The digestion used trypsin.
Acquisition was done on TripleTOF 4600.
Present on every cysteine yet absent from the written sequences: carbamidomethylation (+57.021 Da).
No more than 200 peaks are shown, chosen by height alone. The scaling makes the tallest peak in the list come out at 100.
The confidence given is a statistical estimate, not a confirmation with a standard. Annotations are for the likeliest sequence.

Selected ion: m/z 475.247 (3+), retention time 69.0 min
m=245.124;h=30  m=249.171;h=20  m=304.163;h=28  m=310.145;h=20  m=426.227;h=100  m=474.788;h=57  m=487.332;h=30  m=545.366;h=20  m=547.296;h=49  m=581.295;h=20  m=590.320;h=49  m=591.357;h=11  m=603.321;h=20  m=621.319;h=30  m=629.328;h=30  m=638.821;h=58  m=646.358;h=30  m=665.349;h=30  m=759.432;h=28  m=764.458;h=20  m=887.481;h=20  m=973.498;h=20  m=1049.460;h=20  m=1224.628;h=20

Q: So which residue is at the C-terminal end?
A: Arginine (R)

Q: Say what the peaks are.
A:
* 304.163 = y(2) +ER
* 646.358 = y(5) +VKD
* 759.432 = y(6) +L
* 887.481 = y(7) +Q
* 638.821 = y(10)²⁺ +PEY
* 245.124 = b(2) +FP
* 629.328 = y(5)-NH3
* 581.295 = y(9)-H2O²⁺

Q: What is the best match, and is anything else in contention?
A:
1. FPEYQLVKDER, very strong, 99%

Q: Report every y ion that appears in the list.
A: y2, y5, y6, y7 and y10.